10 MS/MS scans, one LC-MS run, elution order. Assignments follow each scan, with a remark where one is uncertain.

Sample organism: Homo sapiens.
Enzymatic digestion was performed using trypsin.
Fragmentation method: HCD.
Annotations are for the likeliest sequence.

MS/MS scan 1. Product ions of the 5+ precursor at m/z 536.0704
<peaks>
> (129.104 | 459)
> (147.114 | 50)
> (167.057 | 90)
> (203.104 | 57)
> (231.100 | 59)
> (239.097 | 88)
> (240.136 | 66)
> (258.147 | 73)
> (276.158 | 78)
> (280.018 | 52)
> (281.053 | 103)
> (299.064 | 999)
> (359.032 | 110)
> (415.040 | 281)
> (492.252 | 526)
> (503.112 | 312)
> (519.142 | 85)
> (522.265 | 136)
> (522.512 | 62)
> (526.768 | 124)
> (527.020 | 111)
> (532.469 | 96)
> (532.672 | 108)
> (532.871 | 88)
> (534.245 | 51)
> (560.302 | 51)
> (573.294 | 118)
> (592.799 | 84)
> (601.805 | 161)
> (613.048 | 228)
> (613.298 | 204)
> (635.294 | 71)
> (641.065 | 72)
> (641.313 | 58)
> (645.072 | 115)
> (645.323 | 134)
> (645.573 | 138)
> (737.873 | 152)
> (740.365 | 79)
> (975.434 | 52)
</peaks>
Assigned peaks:
ion	m/z
y1-H2O	129.104
y1	147.114
y3++	203.104
y2-H2O	258.147
y2	276.158
y12+++	492.252
p-H2O^5	532.469
p-NH3^5	532.672
p-NH3^5 13C	532.871
y4	534.245
y9++	560.302
b5	573.294
b10-H2O++	592.799
b10++	601.805
y5	635.294
y12++	737.873
y18+++	740.365
Peptide: VKTEDEKEKDPEEKKEVTEEEK
Match probability: 0.90
Protein: Histone deacetylase 1 (HDAC1, Q13547)
Residues whose order the peaks leave open: V1-E4, E6-D10, P11-E13, K14-V17

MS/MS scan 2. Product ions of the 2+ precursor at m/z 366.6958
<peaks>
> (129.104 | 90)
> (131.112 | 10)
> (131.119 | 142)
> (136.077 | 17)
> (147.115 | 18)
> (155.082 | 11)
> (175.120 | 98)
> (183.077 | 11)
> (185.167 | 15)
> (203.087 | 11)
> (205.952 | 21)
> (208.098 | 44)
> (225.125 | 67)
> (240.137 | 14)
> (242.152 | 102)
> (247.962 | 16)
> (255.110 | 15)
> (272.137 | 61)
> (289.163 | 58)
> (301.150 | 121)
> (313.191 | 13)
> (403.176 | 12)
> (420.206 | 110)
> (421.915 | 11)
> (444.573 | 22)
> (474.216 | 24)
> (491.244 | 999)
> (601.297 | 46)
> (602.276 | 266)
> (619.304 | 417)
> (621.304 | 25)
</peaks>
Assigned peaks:
ion	m/z
y1	175.120
internal AM	203.087
b2-NH3	225.125
b2	242.152
y2-NH3	272.137
y2	289.163
b3	313.191
y3-NH3	403.176
y3	420.206
y4-NH3	474.216
y4	491.244
y5-NH3	602.276
y5	619.304
Peptide: IQAMNR
Match probability: 0.99
Protein: E3 ubiquitin-protein ligase RING2 (RNF2, Q99496)
Residues whose order the peaks leave open: none

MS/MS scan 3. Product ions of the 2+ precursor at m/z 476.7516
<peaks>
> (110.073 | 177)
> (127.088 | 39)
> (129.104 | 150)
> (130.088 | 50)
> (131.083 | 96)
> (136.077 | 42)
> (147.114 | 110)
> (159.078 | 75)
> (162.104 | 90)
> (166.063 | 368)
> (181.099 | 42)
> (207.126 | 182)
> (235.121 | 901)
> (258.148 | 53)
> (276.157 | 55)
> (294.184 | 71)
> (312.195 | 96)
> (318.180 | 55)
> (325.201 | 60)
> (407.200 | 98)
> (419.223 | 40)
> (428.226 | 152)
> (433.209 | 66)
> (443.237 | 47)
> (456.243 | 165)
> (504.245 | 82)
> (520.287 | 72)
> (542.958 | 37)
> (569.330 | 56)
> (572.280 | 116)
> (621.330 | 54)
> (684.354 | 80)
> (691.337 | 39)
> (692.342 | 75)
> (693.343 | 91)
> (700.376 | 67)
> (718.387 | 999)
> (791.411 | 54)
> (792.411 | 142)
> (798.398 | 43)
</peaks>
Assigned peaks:
ion	m/z
immonium H	110.073
y1-H2O	129.104
y1-NH3	130.088
y1	147.114
a2	207.126
b2	235.121
y2-H2O	258.148
y2	276.157
internal PTL-H2O	294.184
internal PTL	312.195
y3	407.200
y7-H2O++	419.223
y7++	428.226
internal PTLM	443.237
y4	520.287
internal PTLME	572.280
y5	621.330
y6-H2O	700.376
y6	718.387
Peptide: PHPTLMEK
Match probability: 0.99
Protein: E3 ubiquitin-protein ligase RING2 (RNF2, Q99496)
Residues whose order the peaks leave open: none

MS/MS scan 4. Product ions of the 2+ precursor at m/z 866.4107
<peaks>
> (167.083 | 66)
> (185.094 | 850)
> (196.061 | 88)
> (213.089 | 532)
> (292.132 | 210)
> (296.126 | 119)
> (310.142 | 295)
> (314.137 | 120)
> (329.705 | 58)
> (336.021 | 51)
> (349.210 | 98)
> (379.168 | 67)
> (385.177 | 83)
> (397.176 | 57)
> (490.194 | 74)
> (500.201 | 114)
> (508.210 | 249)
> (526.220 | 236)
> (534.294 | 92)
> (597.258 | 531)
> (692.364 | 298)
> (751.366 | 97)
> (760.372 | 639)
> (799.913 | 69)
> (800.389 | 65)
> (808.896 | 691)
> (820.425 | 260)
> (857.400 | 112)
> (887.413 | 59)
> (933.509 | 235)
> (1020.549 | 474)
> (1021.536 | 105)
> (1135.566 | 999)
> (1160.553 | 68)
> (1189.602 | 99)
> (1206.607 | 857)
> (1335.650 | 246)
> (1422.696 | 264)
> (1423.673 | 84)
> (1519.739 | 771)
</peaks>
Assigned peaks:
ion	m/z
a2	185.094
b2	213.089
b3-H2O	292.132
internal PSE-H2O	296.126
b3	310.142
internal PSE	314.137
y3	349.210
b4-H2O	379.168
internal PSEA	385.177
b4	397.176
internal PSEAN(+0.98)	500.201
b5-H2O	508.210
b5	526.220
y5	534.294
b6	597.258
y7	692.364
y15-H2O++	751.366
y15++	760.372
y16-NH3++	800.389
y16++	808.896
y8	820.425
p-H2O++	857.400
y9	933.509
y10	1020.549
y11	1135.566
y12	1206.607
y13	1335.650
y14	1422.696
y15	1519.739
Peptide: DPPSEAN(+0.98)SIQSANATTK
Match probability: 0.99
Protein: RING1 and YY1-binding protein (RYBP, Q8N488)
Residues whose order the peaks leave open: S11-A12, N13-A14, T15-K17

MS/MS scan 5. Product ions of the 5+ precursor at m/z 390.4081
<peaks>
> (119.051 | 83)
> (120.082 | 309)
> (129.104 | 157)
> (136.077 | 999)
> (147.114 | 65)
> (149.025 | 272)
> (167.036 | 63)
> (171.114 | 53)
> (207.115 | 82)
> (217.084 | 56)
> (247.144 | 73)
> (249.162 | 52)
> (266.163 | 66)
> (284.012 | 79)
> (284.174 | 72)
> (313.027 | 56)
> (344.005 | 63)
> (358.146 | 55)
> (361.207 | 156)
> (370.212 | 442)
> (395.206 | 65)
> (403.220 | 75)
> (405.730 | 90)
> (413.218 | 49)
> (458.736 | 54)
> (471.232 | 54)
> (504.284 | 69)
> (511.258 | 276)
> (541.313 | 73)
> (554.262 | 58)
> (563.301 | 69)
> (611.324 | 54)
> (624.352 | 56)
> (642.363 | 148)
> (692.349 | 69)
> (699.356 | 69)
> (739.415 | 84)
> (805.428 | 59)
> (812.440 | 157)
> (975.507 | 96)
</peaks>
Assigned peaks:
ion	m/z
y1-H2O	129.104
immonium Y	136.077
y1	147.114
y3++	207.115
y6+++	247.144
y2-H2O	266.163
y2	284.174
internal PME	358.146
y6-H2O++	361.207
y6++	370.212
y3-H2O	395.206
y7++	405.730
y3	413.218
internal PMEL	471.232
internal LYYA	511.258
y4	541.313
y5-H2O	624.352
y5	642.363
b6	699.356
y6	739.415
b7	812.440
b8	975.507
Peptide: VNKPMELYYAPTKEHK
Match probability: 0.99
Protein: E3 ubiquitin-protein ligase RING2 (RNF2, Q99496)
Residues whose order the peaks leave open: V1-E6

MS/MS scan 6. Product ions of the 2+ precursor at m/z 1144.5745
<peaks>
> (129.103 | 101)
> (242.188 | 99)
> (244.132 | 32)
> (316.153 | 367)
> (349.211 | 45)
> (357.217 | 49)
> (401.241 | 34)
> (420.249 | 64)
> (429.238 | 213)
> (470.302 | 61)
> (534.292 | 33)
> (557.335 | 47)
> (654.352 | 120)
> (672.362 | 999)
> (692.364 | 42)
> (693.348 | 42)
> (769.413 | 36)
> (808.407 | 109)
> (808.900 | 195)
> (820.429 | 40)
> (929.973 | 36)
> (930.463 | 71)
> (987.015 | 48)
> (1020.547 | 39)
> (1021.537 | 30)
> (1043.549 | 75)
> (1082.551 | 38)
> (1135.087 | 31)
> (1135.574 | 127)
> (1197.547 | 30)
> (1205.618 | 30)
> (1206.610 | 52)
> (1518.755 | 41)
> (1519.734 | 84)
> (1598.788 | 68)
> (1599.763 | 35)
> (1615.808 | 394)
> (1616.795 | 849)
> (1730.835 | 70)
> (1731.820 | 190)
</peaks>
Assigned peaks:
ion	m/z
y1-H2O	129.103
internal LK	242.188
internal KD	244.132
b3	316.153
y3	349.211
internal LKD	357.217
a4	401.241
y4	420.249
b4	429.238
internal DILK	470.302
y5	534.292
b5	557.335
b6-H2O	654.352
b6	672.362
y7	692.364
b7	769.413
y16++	808.900
y8	820.429
y18++	930.463
y19++	987.015
y10	1020.547
y20++	1043.549
b10	1082.551
y11	1135.574
y12	1206.610
y15	1519.734
y16-H2O	1598.788
y16-NH3	1599.763
y16	1616.795
y17	1731.820
Peptide: SDILKDPPSEAN(+0.98)SIQSANATTK
Match probability: 0.95
Protein: RING1 and YY1-binding protein (RYBP, Q8N488)
Residues whose order the peaks leave open: S1-D2, P8-E10, S13-I14, S16-A17, T20-K22

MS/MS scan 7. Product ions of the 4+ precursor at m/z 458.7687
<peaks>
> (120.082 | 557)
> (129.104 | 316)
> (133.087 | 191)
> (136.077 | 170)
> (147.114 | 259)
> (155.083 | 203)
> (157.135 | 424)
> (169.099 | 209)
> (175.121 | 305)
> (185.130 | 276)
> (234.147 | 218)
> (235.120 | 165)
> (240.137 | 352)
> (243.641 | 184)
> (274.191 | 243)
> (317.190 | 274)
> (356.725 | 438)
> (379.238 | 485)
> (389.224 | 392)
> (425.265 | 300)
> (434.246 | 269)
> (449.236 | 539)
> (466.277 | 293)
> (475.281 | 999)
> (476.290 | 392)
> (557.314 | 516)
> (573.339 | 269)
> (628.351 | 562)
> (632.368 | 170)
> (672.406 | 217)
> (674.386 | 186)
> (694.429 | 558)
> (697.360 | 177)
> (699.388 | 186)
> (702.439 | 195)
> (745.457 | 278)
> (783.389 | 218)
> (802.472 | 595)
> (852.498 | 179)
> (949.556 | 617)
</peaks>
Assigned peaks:
ion	m/z
y1-H2O	129.104
y1	147.114
a2	157.135
b2	185.130
y2	234.147
internal PAA	240.137
y9+++	317.190
b4	379.238
internal PPPP	389.224
internal PPPAA	434.246
y9-H2O++	466.277
y9++	475.281
b5	476.290
internal PPPPPA	557.314
b6	573.339
y6	694.429
y8	852.498
y9	949.556
Peptide: LAPPPPPAAAPGTPHLLSK
Match probability: 0.99
Protein: Probable fibrosin-1 (FBRS, Q9HAH7)
Residues whose order the peaks leave open: L1-A2, P7-A10, G12-T13, P14-L17

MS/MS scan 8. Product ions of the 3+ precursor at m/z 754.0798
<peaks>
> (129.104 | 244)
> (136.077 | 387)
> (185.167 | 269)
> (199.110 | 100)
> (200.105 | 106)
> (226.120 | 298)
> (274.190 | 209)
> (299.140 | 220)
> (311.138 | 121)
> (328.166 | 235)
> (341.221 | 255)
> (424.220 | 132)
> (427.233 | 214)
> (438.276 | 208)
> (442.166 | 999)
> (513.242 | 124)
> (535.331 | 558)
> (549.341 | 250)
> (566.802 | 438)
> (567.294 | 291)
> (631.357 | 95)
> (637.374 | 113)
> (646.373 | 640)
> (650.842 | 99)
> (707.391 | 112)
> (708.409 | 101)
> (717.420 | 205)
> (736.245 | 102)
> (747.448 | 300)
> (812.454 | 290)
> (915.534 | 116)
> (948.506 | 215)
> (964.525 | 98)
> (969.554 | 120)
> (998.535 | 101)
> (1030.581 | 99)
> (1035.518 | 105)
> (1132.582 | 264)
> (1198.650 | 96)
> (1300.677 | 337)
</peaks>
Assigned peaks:
ion	m/z
y1-H2O	129.104
a2	185.167
y12++	566.802
y6	646.373
y14++	650.842
y15++	707.391
y7	717.420
y17++	812.454
y10	948.506
b20-H2O++	964.525
y11	1035.518
y12	1132.582
y14	1300.677
Peptide: VLPTPQ(+0.98)PLLPAPSGSSAPPHPAK
Match probability: 0.50
Other possibilities: VLPTPQPLLPAPSGSSAPPHPAK at M+1, 0.40
Protein: BCL-6 corepressor-like protein 1 (BCORL1, Q5H9F3)

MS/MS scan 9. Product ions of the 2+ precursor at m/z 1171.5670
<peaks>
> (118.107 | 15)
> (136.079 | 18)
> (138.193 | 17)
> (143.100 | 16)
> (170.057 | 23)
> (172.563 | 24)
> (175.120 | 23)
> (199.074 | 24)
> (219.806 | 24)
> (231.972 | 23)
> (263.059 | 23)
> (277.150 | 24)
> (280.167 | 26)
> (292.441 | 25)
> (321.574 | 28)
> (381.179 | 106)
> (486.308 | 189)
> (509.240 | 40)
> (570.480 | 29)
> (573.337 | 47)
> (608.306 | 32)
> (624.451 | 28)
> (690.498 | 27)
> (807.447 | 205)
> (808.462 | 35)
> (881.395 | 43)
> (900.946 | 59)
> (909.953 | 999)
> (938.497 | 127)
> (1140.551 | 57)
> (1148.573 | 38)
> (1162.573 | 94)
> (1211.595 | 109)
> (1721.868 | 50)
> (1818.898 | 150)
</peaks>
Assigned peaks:
ion	m/z
y1	175.120
a3	280.167
internal PPAD	381.179
y4	486.308
internal PPADQ	509.240
y5	573.337
internal PPADQV	608.306
y7	807.447
y17-H2O++	900.946
y17++	909.953
y8	938.497
y10	1140.551
p-H2O++	1162.573
y11	1211.595
y17	1818.898
Peptide: (-17.03)-QPVSEPPADQVASDMPHSPTLR
Match probability: 0.90
Protein: BCL-6 corepressor (BCOR, Q6W2J9)
Residues whose order the peaks leave open: Q1-E5, P6-V11, S13-D14, P16-H17, P19-L21

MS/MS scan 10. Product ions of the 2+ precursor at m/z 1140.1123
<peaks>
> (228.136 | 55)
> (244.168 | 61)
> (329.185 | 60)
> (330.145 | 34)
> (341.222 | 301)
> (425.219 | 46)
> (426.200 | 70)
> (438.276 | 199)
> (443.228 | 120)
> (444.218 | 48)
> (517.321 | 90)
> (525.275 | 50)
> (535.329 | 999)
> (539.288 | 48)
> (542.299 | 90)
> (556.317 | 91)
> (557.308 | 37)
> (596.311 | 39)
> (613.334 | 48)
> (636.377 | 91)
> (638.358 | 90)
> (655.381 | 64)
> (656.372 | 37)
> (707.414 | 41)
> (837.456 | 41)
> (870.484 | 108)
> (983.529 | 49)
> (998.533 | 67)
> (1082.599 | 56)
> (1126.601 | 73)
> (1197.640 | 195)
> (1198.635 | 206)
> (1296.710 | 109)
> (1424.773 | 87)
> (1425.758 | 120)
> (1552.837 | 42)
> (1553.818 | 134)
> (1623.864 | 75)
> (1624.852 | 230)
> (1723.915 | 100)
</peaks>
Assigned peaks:
ion	m/z
b2	228.136
y2	244.168
internal SQL	329.185
internal NSQ	330.145
y3	341.222
b4-H2O	425.219
b4-NH3	426.200
y4	438.276
b4	443.228
y5	535.329
b5-NH3	539.288
b5	556.317
y6	636.377
b6-NH3	638.358
b6	655.381
y7	707.414
b8-NH3	837.456
y8	870.484
b9	983.529
y9	998.533
b10	1082.599
y10	1126.601
y11	1197.640
y11 13C	1198.635
y12	1296.710
y13	1425.758
y14	1553.818
y15	1624.852
y16	1723.915
Peptide: INSQLVAQQ(+0.98)VAQQYATPPPPK
Match probability: 0.55
Other possibilities: INSQLVAQ(+0.98)QVAQQYATPPPPK, 0.45
Protein: RING1 and YY1-binding protein (RYBP, Q8N488)